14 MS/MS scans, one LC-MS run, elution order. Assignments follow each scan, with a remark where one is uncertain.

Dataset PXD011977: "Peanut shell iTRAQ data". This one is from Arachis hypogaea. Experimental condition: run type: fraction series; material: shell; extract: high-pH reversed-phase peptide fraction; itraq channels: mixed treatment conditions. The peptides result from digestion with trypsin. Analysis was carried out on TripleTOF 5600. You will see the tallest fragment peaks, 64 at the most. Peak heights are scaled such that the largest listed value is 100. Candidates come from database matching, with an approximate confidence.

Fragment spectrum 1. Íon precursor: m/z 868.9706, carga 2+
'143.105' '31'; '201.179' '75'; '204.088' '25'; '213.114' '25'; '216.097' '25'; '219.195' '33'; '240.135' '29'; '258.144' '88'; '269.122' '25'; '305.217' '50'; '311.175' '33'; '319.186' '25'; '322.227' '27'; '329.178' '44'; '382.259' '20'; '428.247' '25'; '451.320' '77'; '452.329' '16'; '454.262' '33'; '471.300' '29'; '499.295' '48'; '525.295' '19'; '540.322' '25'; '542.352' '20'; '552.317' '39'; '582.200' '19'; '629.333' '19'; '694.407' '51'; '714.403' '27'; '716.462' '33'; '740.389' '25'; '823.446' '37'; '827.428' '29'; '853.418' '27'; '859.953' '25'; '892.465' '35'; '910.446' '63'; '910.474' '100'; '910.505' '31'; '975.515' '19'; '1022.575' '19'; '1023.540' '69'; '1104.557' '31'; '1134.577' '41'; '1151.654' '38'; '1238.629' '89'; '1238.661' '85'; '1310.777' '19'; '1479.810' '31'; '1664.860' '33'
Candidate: SAVAGLSQISENEK[iTRAQ8plex]
Probability: 99%
Backbone bonds with an ion: 7 of 13; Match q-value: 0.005
Fragment annotation: 451.320 = y1 | 694.407 = y3 | 823.446 = y4 | 910.474 = y5 | 1238.661 = y8 | 1479.810 = y11 | 740.389 = y11++ | 258.144 = b3 | 329.178 = b4 | 499.295 = b6 | 892.465 = y5-H2O | 1134.577 = y7-NH3 | 240.135 = b3-H2O | 311.175 = b4-H2O | 859.953 = p-H2O++

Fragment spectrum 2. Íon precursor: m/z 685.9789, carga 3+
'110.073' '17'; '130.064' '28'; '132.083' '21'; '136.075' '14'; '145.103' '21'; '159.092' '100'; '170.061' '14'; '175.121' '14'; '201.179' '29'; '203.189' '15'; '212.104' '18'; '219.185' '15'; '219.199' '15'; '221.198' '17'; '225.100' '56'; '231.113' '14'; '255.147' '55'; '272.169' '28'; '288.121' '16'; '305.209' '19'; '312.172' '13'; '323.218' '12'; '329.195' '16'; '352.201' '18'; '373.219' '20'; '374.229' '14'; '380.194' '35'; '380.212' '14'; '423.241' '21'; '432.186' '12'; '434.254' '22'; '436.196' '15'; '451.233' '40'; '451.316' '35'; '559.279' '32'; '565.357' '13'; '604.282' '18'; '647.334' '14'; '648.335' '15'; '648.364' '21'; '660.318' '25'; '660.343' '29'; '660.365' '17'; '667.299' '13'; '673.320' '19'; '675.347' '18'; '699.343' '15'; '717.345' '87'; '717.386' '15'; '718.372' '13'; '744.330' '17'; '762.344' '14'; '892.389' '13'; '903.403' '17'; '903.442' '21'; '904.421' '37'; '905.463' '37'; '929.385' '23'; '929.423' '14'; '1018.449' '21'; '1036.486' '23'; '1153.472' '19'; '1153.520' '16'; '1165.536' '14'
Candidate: SHPGGPAASEFDWGTGETPR
Probability: 99%
Backbone bonds with an ion: 13 of 19; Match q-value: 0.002
Fragment annotation: 175.121 = y1 | 272.169 = y2 | 373.219 = y3 | 559.279 = y5 | 660.343 = y6 | 717.345 = y7 | 903.442 = y8 | 1018.449 = y9 | 1165.536 = y10 | 225.100 = b2 | 436.196 = b5 | 604.282 = b7 | 762.344 = b9 | 1153.472 = b12 | 255.147 = y2-NH3 | 699.343 = y7-H2O | 744.330 = b9-H2O | 212.104 = int. PGG | 380.194 = int. PGGPA | 110.073 = H immonium | 159.092 = W immonium

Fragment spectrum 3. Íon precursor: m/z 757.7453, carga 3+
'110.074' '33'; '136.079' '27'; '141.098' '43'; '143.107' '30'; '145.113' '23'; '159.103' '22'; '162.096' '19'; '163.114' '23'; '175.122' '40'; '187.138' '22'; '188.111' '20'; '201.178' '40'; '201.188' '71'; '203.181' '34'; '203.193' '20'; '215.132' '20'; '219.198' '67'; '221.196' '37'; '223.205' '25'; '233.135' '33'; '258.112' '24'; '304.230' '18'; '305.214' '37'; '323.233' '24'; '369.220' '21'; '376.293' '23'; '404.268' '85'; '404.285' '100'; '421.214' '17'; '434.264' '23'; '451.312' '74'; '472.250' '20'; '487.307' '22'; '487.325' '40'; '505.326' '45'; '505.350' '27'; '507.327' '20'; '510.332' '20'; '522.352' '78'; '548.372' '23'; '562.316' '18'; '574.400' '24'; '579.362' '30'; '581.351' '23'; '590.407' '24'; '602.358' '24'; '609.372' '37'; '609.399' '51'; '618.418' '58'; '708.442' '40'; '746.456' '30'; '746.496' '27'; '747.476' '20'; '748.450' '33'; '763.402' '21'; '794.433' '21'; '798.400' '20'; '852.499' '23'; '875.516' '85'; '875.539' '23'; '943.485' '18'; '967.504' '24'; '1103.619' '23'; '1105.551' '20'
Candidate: [iTRAQ8plex]-VTIQEIDNSN[Deamidated]GSVSAK[iTRAQ8plex]
Probability: 60%
Not ruled out: [iTRAQ8plex]-VTIQEIDN[Deamidated]SNGSVSAK[iTRAQ8plex] (15%); [iTRAQ8plex]-VTIQEIDNSNGSVSAK[iTRAQ8plex] isolated at M+1 (15%)
The 1 Da shift has two readings: isotope or deamidation.
Fragment annotation under the best match: 451.312 = y1 | 522.352 = y2 | 609.399 = y3 | 708.442 = y4 | 852.499 = y6 | 404.285 = b1 | 505.326 = b2 | 618.418 = b3 | 746.456 = b4 | 875.516 = b5 | 1103.619 = b7 | 487.325 = b2-H2O | 376.293 = a1 | 590.407 = a3

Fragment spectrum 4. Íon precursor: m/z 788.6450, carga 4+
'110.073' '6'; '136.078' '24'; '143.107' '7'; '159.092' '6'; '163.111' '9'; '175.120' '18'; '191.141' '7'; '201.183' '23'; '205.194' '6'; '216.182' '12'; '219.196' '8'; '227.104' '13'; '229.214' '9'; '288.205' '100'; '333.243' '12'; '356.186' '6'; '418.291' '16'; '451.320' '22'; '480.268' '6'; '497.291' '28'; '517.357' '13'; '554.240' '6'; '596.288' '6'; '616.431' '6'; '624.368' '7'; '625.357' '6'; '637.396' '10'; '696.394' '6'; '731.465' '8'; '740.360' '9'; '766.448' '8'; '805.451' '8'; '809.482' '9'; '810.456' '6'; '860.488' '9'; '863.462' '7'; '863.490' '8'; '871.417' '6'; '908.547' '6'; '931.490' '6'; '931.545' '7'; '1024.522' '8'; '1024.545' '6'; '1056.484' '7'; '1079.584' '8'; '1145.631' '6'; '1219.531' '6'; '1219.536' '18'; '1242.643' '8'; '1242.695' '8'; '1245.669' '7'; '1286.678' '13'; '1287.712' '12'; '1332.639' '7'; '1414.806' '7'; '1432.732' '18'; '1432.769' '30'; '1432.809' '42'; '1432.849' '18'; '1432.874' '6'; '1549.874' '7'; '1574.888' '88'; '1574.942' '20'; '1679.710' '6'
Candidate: [iTRAQ8plex]-LVVDEAVDDDNSVVAMHPQTMEK[iTRAQ8plex] isolated at M+1
Probability: 40%
Not ruled out: [iTRAQ8plex]-LVVDEAVDDDN[Deamidated]SVVAMHPQTMEK[iTRAQ8plex] (30%); [iTRAQ8plex]-LVVDEAVDDDNSVVAMHPQ[Deamidated]TMEK[iTRAQ8plex] (10%)
The 1 Da shift has two readings: isotope or deamidation.
Fragment annotation under the best match: 451.320 = y1 | 418.291 = b1 | 517.357 = b2 | 616.431 = b3 | 731.465 = b4 | 860.488 = b5 | 931.545 = b6 | 1145.631 = b8 | 1242.643 = b9-H2O | 110.073 = H immonium

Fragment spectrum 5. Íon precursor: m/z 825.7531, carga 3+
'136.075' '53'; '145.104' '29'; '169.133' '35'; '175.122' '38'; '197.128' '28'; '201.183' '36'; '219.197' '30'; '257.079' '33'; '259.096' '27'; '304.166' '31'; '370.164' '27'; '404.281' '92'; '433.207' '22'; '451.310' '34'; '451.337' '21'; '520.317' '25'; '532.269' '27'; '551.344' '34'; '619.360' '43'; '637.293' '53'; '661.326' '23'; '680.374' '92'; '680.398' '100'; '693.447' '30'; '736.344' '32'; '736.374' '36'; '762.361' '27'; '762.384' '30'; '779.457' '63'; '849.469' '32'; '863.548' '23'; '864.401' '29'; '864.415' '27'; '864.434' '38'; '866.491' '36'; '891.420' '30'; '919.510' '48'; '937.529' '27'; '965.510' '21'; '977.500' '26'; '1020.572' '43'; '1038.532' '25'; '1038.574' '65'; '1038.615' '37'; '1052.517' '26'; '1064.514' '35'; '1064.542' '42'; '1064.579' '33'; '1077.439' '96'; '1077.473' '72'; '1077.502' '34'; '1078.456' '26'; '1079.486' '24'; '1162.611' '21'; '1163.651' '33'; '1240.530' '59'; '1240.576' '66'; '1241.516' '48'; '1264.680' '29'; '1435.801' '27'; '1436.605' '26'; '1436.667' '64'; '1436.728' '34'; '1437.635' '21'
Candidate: [iTRAQ8plex]-VFEVSATPVYGEETEVEER isolated at M+1
Probability: 99%
Backbone bonds with an ion: 16 of 18; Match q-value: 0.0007
Fragment annotation: 175.122 = y1 | 304.166 = y2 | 433.207 = y3 | 532.269 = y4 | 661.326 = y5 | 762.361 = y6 | 891.420 = y7 | 1077.473 = y9 | 1240.530 = y10 | 1436.667 = y12 | 404.281 = b1 | 551.344 = b2 | 680.398 = b3 | 779.457 = b4 | 866.491 = b5 | 937.529 = b6 | 1038.574 = b7 | 919.510 = b6-H2O | 1020.572 = b7-H2O | 136.075 = Y immonium

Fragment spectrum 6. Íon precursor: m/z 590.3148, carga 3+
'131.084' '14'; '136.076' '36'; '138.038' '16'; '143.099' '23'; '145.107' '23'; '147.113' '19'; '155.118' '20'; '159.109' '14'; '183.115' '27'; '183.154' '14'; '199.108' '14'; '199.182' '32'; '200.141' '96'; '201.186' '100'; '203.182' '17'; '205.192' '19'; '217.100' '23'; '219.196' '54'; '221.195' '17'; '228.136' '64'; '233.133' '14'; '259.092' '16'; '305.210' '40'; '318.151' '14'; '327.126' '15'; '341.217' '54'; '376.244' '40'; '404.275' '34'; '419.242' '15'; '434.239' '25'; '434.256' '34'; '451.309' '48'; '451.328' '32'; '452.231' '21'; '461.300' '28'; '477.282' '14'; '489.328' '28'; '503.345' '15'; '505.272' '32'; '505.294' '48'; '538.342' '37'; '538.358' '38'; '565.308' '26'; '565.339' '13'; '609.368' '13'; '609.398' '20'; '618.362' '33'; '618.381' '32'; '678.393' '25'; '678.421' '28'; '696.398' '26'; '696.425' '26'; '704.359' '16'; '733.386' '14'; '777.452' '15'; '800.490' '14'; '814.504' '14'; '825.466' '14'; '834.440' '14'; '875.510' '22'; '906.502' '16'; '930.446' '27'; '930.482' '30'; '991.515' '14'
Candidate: [iTRAQ8plex]-ALEDEEVLLNYR isolated at M+1
Probability: 80%
Fragment annotation: 452.231 = y3 | 565.308 = y4 | 678.393 = y5 | 777.452 = y6 | 906.502 = y7 | 376.244 = b1 | 489.328 = b2 | 618.381 = b3 | 136.076 = Y immonium | 305.210 = tag ion

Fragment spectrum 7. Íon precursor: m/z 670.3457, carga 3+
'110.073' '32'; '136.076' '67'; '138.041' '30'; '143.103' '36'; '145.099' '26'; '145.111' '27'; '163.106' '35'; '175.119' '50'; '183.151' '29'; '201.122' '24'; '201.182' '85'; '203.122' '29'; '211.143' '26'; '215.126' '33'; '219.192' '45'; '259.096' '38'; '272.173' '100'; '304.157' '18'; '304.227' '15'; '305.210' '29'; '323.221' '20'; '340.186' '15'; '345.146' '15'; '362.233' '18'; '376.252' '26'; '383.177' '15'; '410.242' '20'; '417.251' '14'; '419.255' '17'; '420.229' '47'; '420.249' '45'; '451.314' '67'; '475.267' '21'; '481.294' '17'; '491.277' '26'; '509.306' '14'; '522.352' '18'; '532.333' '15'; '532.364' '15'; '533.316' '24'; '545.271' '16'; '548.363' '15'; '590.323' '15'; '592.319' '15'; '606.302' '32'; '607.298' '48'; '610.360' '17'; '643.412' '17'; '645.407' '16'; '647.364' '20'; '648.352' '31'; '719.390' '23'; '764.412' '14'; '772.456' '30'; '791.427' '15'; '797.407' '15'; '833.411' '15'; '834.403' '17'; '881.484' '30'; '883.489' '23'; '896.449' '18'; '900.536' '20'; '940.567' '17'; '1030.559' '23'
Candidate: [iTRAQ8plex]-DIN[Deamidated]ANFEQELLIER
Probability: 75%
Fragment annotation: 175.119 = y1 | 304.157 = y2 | 417.251 = y3 | 643.412 = y5 | 772.456 = y6 | 533.316 = b2 | 648.352 = b3 | 719.390 = b4 | 883.489 = y7-NH3

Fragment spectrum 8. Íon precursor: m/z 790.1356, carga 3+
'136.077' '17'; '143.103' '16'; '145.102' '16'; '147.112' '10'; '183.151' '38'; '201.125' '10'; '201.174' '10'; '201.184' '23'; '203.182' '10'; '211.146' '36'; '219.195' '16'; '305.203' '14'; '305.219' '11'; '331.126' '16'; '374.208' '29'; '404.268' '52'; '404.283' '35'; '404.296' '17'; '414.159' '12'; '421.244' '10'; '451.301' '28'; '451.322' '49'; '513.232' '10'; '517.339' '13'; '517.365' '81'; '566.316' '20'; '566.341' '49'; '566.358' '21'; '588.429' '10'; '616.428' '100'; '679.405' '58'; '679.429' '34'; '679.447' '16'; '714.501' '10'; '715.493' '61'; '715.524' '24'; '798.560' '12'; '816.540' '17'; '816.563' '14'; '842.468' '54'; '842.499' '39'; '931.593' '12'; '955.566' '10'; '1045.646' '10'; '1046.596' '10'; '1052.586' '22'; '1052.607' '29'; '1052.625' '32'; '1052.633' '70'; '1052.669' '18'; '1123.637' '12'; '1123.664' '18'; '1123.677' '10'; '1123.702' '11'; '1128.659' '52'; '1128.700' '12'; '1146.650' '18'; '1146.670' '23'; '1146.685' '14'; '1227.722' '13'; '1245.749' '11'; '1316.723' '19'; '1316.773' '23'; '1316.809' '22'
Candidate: [iTRAQ8plex]-VLVVTNN[Deamidated]TVAPLYLDK[iTRAQ8plex]
Probability: 65%
Not ruled out: [iTRAQ8plex]-VLVVTN[Deamidated]NTVAPLYLDK[iTRAQ8plex] (30%)
The peaks do not settle the modification site.
Fragment annotation under the best match: 451.322 = y1 | 566.341 = y2 | 679.429 = y3 | 842.499 = y4 | 955.566 = y5 | 1052.633 = y6 | 1123.664 = y7 | 404.283 = b1 | 517.365 = b2 | 616.428 = b3 | 715.493 = b4 | 816.540 = b5 | 1146.670 = b8 | 1245.749 = b9 | 1316.773 = b10 | 1128.659 = b8-H2O | 1227.722 = b9-H2O | 588.429 = a3 | 201.125 = int. VT | 331.126 = int. TNN[Deamidated] | 374.208 = int. PLY | 136.077 = Y immonium

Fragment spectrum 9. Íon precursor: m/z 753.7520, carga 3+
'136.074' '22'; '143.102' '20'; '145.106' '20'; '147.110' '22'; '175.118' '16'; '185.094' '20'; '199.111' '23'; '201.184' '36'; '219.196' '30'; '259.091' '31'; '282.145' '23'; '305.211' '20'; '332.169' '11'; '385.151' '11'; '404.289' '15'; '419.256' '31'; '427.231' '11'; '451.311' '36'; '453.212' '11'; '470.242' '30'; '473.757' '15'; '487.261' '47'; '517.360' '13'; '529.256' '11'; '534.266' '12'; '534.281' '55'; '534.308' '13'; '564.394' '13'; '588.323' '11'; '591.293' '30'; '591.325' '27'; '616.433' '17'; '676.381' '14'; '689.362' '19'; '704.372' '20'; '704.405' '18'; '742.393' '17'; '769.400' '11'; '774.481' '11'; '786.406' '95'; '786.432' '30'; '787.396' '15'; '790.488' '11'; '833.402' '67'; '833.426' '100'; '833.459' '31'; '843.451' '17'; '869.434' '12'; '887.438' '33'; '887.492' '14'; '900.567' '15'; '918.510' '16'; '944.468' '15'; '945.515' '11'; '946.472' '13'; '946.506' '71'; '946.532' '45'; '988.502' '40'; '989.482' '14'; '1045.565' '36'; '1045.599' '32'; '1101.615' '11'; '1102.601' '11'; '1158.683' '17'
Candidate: [iTRAQ8plex]-NN[Deamidated]GIELVLLTTPTTPTNR
Probability: 95%
Backbone bonds with an ion: 12 of 17; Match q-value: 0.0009
Fragment annotation: 175.118 = y1 | 487.261 = y4 | 689.362 = y6 | 786.406 = y7 | 988.502 = y9 | 419.256 = b1 | 534.281 = b2 | 591.293 = b3 | 833.426 = b5 | 946.506 = b6 | 1045.599 = b7 | 1158.683 = b8 | 470.242 = y4-NH3 | 869.434 = y8-H2O | 918.510 = a6 | 305.211 = tag ion

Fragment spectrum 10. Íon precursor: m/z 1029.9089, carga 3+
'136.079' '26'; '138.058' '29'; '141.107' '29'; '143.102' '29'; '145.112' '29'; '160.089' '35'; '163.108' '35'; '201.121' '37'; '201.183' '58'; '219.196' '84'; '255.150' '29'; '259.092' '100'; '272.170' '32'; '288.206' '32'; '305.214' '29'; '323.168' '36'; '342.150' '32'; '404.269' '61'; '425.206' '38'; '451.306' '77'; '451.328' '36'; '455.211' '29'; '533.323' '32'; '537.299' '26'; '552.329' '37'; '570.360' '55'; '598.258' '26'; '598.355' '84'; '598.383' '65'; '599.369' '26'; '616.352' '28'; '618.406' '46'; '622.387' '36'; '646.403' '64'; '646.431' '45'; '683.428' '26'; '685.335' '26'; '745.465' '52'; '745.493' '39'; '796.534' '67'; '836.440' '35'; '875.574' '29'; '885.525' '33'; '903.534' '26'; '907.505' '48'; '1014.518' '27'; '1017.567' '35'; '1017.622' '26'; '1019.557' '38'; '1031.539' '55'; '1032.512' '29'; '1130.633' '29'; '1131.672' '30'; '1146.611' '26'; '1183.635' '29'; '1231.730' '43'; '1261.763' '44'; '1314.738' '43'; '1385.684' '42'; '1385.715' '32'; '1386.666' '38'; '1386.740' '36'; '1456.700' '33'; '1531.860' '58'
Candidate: [iTRAQ8plex]-VEIVGTNITTQAVAPAANGGFGNLGGVPR isolated at M+3
Probability: 40%
Not ruled out: [iTRAQ8plex]-VEIVGTNITTQAVAPAANGGFGN[Deamidated]LGGVPR isolated at M+2 (35%); [iTRAQ8plex]-VEIVGTNITTQAVAPAAN[Deamidated]GGFGNLGGVPR isolated at M+2 (15%)
The 1 Da shift has two readings: isotope or deamidation.
Fragment annotation under the best match: 272.170 = y2 | 598.355 = y6 | 533.323 = b2 | 646.403 = b3 | 745.465 = b4 | 903.534 = b6 | 1017.567 = b7 | 1231.730 = b9 | 1531.860 = b12 | 885.525 = b6-H2O | 1314.738 = b10-H2O | 618.406 = a3

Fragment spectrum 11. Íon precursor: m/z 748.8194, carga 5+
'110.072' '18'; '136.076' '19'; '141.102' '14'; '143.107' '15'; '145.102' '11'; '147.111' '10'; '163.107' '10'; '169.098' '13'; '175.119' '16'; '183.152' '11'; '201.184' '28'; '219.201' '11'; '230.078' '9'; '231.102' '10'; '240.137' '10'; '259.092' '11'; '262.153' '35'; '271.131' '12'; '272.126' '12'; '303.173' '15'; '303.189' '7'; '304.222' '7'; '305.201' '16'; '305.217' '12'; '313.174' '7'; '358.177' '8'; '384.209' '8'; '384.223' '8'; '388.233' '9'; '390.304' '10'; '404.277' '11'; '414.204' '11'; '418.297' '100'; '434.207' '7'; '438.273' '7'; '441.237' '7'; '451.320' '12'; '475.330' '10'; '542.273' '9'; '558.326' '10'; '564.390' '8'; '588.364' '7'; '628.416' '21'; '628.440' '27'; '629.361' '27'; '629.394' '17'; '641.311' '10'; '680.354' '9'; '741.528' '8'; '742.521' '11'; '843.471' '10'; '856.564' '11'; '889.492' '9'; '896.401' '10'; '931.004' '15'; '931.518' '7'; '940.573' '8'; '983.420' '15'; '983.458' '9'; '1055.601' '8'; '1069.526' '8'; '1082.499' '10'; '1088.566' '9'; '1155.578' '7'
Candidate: [iTRAQ8plex]-IPIINPSTQQVVGDIPAATK[iTRAQ8plex]EDVDAAVAAAR isolated at M+1
Probability: 55%
Not ruled out: [iTRAQ8plex]-IPIIN[Deamidated]PSTQQVVGDIPAATK[iTRAQ8plex]EDVDAAVAAAR (25%); [iTRAQ8plex]-IPIINPSTQ[Deamidated]QVVGDIPAATK[iTRAQ8plex]EDVDAAVAAAR (5%); [iTRAQ8plex]-IPIINPSTQQ[Deamidated]VVGDIPAATK[iTRAQ8plex]EDVDAAVAAAR (5%)
The 1 Da shift has two readings: isotope or deamidation.
Fragment annotation under the best match: 175.119 = y1 | 388.233 = y4 | 558.326 = y6 | 629.361 = y7 | 843.471 = y9 | 418.297 = b1 | 628.440 = b3 | 741.528 = b4 | 1069.526 = y11-H2O | 390.304 = a1 | 240.137 = int. PAA | 272.126 = int. VGD | 384.223 = int. QVVG | 438.273 = int. PIIN

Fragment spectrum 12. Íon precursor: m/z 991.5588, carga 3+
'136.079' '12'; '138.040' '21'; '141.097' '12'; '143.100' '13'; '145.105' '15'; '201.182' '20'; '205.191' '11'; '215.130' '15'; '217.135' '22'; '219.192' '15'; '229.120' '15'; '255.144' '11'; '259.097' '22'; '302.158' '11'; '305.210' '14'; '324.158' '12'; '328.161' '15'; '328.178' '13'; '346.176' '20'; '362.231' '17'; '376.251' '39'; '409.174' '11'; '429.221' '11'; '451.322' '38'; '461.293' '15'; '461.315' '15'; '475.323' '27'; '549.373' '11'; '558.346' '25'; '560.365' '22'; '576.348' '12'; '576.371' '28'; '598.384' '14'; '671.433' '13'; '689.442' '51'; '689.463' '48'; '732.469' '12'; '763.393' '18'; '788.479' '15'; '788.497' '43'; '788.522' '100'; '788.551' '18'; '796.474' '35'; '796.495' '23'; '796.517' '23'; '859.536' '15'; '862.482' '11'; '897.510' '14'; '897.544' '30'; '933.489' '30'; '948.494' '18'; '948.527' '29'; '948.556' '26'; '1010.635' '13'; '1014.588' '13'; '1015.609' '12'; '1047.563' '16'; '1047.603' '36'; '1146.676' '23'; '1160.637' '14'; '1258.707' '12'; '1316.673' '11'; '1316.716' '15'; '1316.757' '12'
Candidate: [iTRAQ8plex]-AVTLVPEPFTMENDLLTPTFK[iTRAQ8plex] isolated at M+1
Probability: 85%
Not ruled out: [iTRAQ8plex]-AVTLVPEPFTMEN[Deamidated]DLLTPTFK[iTRAQ8plex] (15%)
The 1 Da shift has two readings: isotope or deamidation.
Backbone bonds with an ion: 10 of 20; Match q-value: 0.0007
Fragment annotation under the best match: 451.322 = y1 | 598.384 = y2 | 796.495 = y4 | 897.544 = y5 | 1010.635 = y6 | 376.251 = b1 | 475.323 = b2 | 576.371 = b3 | 689.463 = b4 | 788.522 = b5 | 671.433 = b4-H2O | 324.158 = int. PEP | 346.176 = int. PFT

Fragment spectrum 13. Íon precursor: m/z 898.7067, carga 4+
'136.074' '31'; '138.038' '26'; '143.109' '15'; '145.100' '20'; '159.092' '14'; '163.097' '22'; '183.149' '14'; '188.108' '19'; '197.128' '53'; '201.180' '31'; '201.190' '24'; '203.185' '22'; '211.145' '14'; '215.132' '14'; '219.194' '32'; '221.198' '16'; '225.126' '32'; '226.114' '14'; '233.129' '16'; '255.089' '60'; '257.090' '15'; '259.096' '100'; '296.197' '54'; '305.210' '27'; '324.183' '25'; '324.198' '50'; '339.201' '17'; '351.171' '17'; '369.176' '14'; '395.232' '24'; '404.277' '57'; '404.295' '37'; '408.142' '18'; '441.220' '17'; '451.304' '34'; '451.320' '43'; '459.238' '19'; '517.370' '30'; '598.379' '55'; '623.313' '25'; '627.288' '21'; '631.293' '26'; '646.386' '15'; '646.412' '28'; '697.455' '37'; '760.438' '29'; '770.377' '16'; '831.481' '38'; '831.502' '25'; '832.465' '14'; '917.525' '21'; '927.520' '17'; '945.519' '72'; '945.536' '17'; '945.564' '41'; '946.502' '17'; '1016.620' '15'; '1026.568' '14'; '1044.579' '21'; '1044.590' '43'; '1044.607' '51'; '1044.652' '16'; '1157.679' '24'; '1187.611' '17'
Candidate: [iTRAQ8plex]-VIENANVIMATYEDPLLGDC[Carbamidomethyl]QVYPEK[iTRAQ8plex] isolated at M+2
Probability: 75%
Not ruled out: [iTRAQ8plex]-VIENANVIMATYEDPLLGDC[Carbamidomethyl]Q[Deamidated]VYPEK[iTRAQ8plex] isolated at M+1 (15%)
The 1 Da shift has two readings: isotope or deamidation.
Fragment annotation under the best match: 451.320 = y1 | 404.277 = b1 | 517.370 = b2 | 646.412 = b3 | 760.438 = b4 | 831.481 = b5 | 945.536 = b6 | 1044.607 = b7 | 1157.679 = b8 | 927.520 = b6-H2O | 408.142 = int. YED | 136.074 = Y immonium

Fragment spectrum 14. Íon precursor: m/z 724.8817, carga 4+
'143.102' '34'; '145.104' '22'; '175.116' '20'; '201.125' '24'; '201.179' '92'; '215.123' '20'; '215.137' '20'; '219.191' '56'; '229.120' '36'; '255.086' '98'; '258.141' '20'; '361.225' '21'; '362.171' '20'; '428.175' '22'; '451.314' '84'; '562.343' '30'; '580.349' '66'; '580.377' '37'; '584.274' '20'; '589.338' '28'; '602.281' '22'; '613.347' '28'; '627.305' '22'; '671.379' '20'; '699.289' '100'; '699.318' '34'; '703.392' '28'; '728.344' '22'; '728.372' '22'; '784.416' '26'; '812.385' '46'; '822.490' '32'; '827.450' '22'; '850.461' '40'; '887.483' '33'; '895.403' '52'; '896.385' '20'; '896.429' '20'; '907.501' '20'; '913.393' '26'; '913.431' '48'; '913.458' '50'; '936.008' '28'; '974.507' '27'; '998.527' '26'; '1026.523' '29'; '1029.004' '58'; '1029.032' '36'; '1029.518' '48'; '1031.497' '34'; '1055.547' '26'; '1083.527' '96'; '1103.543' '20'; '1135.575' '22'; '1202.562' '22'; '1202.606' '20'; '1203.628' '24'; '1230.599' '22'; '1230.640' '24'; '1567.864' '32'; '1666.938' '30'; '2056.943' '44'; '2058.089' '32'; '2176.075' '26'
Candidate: [iTRAQ8plex]-NVAGGFLGQDMN[Deamidated]VSSLIGQLIDVSR isolated at M+1
Probability: 40%
Not ruled out: [iTRAQ8plex]-NVAGGFLGQDMNVSSLIGQLIDVSR isolated at M+2 (35%); [iTRAQ8plex]-NVAGGFLGQ[Deamidated]DMNVSSLIGQLIDVSR isolated at M+1 (10%)
The 1 Da shift has two readings: isotope or deamidation.
Fragment annotation under the best match: 175.116 = y1 | 887.483 = y8 | 703.392 = b5 | 850.461 = b6 | 1230.599 = y24-NH3++ | 2176.075 = b19-H2O